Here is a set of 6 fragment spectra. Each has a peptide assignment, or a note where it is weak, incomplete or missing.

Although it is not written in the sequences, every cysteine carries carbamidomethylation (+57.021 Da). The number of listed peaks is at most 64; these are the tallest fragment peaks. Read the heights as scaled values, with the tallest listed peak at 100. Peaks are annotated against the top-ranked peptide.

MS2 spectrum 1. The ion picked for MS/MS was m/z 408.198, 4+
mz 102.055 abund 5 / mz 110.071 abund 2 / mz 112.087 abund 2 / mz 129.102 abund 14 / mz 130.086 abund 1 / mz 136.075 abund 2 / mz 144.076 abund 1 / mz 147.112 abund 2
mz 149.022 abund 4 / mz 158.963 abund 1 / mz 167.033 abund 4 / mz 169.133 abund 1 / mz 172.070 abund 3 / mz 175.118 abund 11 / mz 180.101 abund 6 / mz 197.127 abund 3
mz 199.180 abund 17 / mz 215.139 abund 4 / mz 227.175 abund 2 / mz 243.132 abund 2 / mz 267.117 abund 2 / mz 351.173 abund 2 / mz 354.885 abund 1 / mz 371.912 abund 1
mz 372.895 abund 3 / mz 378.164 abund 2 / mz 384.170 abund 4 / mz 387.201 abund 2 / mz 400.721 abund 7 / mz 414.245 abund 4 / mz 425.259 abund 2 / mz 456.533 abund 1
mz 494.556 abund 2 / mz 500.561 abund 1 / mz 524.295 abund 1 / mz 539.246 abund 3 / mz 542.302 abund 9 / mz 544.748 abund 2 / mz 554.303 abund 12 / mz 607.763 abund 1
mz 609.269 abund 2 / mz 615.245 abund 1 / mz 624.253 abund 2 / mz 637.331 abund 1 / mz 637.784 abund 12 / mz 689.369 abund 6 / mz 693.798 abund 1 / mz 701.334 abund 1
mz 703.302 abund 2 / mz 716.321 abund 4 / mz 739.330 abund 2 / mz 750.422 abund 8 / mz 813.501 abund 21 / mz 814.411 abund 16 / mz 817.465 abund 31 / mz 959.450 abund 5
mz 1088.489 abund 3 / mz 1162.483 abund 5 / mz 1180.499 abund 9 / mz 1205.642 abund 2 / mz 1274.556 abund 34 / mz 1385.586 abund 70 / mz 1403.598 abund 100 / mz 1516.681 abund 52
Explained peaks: no ion series assigned
Best candidate: no confident match

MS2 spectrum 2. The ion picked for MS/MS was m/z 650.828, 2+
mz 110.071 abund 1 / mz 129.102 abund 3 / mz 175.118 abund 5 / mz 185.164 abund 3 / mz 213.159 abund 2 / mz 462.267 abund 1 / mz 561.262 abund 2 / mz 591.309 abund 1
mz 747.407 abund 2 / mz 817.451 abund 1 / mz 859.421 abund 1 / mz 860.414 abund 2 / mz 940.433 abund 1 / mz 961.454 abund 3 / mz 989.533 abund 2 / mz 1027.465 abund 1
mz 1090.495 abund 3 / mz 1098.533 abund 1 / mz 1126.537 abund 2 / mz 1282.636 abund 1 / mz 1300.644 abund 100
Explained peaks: 1300.644 (p), 175.118 (y(1)), 747.407 (y(6)), 1126.537 (b(10)), 989.533 (y(8)), 1098.533 (a(10)), 940.433 (b(8)), 1027.465 (b(9)), 462.267 (y(4)), 859.421 (y(7)-NH3), 591.309 (y(5))
Best candidate: [-17.0265]-QAEIERETSVR (prob. 0.90)
Monoisotopic mass: 1299.6419 Da | Explained intensity: 85% | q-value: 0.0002

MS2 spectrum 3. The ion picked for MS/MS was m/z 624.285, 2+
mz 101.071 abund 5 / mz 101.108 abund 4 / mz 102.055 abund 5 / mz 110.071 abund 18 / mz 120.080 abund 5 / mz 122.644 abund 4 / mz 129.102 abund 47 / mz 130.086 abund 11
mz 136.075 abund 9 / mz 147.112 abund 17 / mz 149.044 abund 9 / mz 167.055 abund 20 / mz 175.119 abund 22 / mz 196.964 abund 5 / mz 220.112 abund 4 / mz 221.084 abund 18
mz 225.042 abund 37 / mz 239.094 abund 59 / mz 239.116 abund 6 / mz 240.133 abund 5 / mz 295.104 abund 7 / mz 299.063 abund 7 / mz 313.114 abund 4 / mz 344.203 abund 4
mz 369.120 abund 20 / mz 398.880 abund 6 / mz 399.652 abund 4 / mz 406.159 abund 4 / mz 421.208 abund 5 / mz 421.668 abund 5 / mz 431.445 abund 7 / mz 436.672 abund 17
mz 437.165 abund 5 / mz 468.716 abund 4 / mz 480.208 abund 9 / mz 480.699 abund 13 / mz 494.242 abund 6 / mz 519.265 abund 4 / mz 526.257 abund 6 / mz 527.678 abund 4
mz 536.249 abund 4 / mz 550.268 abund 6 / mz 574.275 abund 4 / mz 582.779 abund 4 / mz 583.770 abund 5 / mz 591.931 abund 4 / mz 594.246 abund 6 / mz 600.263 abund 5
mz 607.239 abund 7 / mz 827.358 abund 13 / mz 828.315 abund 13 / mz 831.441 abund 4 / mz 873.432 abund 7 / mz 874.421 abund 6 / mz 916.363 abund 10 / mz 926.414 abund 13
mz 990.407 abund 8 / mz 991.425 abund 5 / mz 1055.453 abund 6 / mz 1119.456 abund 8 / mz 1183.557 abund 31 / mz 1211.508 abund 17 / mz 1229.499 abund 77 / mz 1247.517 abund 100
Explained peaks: 129.102 (y(1)-H2O), 147.112 (y(1)), 827.358 (y(7)), 926.414 (y(8)-CH4SO), 130.086 (y(1)-NH3), 136.075 (Imm-Y), 990.407 (y(8)), 1119.456 (y(9)), 421.208 (b(3)), 102.055 (Imm-E), 240.133 (b(2)-H2O), 101.108 (a(1))
Best candidate: KEYPM[+15.9949]YSGEK (prob. 0.90)
Monoisotopic mass: 1246.5540 Da | Explained intensity: 18% | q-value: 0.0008

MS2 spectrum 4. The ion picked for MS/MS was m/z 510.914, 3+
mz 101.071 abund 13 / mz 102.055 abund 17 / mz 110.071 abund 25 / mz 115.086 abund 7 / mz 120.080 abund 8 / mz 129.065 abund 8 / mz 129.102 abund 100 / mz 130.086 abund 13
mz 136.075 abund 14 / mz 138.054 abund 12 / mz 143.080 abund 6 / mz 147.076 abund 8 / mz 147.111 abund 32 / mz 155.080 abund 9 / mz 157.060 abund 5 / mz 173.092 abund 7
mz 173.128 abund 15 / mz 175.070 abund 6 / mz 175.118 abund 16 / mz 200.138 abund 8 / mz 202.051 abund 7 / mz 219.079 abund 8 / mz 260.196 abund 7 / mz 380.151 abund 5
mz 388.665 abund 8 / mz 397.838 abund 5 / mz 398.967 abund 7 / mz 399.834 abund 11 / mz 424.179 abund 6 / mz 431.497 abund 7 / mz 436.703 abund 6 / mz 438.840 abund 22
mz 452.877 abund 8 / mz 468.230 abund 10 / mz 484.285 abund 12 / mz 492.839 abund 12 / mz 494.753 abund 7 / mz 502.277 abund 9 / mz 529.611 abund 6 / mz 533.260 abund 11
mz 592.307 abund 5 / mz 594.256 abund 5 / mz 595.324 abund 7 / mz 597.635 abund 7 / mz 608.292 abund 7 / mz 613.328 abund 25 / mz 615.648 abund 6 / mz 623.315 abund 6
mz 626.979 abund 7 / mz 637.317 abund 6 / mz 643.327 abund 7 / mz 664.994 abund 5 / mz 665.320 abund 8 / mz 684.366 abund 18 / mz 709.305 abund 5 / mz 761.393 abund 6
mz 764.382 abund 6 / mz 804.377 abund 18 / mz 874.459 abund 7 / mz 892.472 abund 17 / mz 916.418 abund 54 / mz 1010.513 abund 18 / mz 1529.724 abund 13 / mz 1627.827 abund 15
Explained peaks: 129.102 (y(1)-H2O), 147.111 (y(1)), 110.071 (Imm-H), 613.328 (y(5)), 684.366 (y(6)), 102.055 (Imm-E), 101.071 (Imm-Q), 130.086 (y(1)-NH3), 484.285 (y(4)), 200.138 (b(2)), 388.665 (b(7)++), 595.324 (y(5)-H2O), 424.179 (b(8)++), 380.151 (b(7)-NH3++)
Best candidate: AKM[+15.9949]EDGQAAESLHK (prob. 0.90)
Monoisotopic mass: 1529.7144 Da | Explained intensity: 37% | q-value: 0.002

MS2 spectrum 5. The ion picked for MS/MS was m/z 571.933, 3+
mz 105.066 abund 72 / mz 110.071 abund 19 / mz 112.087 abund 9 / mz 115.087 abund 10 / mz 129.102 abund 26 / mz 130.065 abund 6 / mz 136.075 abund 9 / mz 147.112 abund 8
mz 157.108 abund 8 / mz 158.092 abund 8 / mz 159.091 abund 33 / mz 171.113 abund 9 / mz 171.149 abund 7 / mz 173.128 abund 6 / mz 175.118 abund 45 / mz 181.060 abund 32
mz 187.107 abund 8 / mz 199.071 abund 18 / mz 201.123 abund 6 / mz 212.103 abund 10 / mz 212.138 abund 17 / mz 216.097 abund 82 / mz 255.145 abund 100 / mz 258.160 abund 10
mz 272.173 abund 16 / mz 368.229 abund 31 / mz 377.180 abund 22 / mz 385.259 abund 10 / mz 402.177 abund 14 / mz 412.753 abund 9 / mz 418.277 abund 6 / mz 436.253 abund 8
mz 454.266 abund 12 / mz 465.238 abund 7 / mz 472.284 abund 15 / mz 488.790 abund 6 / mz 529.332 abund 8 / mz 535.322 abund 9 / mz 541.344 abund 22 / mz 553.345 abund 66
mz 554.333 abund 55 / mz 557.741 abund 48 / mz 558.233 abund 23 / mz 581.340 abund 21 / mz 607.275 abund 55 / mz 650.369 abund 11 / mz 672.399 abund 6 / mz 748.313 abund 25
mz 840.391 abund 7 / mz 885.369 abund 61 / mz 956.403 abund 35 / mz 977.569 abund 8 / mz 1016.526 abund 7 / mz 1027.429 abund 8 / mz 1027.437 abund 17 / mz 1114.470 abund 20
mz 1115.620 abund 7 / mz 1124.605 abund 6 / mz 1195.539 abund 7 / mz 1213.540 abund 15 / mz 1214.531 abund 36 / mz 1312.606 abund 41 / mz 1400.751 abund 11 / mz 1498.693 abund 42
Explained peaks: 255.145 (y(2)-NH3), 216.097 (b(3)), 607.275 (y(9)++), 175.118 (y(1)), 1498.693 (y(12)), 1312.606 (y(10)), 110.071 (Imm-H), 272.173 (y(2)), 1213.540 (y(9)), 112.087 (Imm-R-NH3), 157.108 (y(1)-H2O), 158.092 (y(1)-NH3), 1195.539 (y(9)-H2O)
Best candidate: GGTGEVHCEKVQCPR (prob. 0.90)
Monoisotopic mass: 1712.7723 Da | Explained intensity: 32% | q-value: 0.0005

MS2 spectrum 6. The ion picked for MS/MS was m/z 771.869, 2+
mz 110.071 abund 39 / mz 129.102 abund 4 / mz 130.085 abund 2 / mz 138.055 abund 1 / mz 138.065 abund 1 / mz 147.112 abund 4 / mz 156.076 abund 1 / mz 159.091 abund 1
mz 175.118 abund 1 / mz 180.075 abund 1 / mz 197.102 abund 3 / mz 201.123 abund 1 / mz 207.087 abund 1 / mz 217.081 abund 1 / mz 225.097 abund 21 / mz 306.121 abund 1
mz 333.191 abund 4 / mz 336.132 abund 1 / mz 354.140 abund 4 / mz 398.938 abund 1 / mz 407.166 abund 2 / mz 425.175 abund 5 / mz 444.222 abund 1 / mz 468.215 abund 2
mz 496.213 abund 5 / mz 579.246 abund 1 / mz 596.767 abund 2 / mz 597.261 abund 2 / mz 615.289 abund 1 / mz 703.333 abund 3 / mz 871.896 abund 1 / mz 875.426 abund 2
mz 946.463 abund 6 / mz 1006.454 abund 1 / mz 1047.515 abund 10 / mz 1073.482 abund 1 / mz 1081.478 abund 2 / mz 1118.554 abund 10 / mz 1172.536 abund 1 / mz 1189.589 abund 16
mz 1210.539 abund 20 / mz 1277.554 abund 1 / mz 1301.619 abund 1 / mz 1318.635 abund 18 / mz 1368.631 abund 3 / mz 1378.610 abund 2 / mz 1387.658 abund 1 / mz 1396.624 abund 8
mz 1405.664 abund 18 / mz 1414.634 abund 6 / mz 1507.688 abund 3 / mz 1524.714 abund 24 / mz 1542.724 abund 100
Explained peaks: 1542.724 (p), 110.071 (Imm-H), 225.097 (b(2)), 1210.539 (b(11)), 1405.664 (y(12)), 1318.635 (y(11)), 1189.589 (y(10)), 1047.515 (y(8)), 1118.554 (y(9)), 1396.624 (b(12)), 946.463 (y(7)), 496.213 (b(5)), 425.175 (b(4)), 129.102 (y(1)-H2O), 333.191 (y(2)), 354.140 (b(3)), 147.112 (y(1)), 1368.631 (a(12)), 703.333 (y(12)++), 197.102 (a(2)), 597.261 (b(6)), 1378.610 (b(12)-H2O), 468.215 (b(9)-NH3++), 596.767 (b(11)-H2O++), 130.085 (y(1)-NH3), 407.166 (b(4)-H2O), 875.426 (y(6)), 207.087 (b(2)-H2O), 159.091 (Imm-W), 444.222 (y(3)-H2O), 579.246 (b(6)-H2O), 336.132 (b(3)-H2O), 217.081 (int. SE), 1387.658 (y(12)-H2O), 1301.619 (y(11)-NH3)
Best candidate: HSEAATAQREEWK (prob. 0.99)
Monoisotopic mass: 1541.7223 Da | Explained intensity: 86% | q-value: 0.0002

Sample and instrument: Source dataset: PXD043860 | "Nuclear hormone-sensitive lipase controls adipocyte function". Sample organism: Homo sapiens. Enzymatic digestion was performed using trypsin. Instrument used: Q Exactive. Fragment m/z values are singly charged equivalents where a charge could be assigned, and as recorded otherwise.